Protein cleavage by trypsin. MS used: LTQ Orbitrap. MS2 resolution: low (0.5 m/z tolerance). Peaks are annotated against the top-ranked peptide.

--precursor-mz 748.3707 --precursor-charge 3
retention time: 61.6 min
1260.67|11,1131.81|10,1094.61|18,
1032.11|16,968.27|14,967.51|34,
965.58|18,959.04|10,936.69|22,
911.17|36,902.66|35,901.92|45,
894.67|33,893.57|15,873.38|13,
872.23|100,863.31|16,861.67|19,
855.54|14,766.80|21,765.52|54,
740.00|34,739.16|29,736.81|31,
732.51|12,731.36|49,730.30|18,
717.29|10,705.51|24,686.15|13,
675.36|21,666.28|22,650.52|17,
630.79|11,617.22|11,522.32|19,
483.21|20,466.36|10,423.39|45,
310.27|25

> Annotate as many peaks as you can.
{"310.27": "y2", "423.39": "y3", "483.21": "b4-H2O or y8++", "522.32": "y4", "630.79": "b10-H2O++", "650.52": "y5", "675.36": "b11++", "686.15": "y11++", "705.51": "y17+++", "740.00": "b12++", "765.52": "y6", "766.80": "y12++", "855.54": "b7-H2O", "861.67": "b14++", "872.23": "y14++", "894.67": "y7", "901.92": "b15-H2O++", "911.17": "b15++", "936.69": "y15++", "965.58": "y8", "967.51": "b16++", "1032.11": "b17++", "1094.61": "y9", "1260.67": "b10-H2O"}

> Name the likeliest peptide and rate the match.
ENQEPLR[Label:13C(6)]FEEAEDQVLER[Label:13C(6)], 0.99

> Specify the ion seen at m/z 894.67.
That's y7 at m/z 894.67, in other words the last 7 residues (EDQVLER), charge 1+.

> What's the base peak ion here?
The peak at m/z 872.23 is the ion y14++, which here means the last 14 residues (PLRFEEAEDQVLER), charge 2+.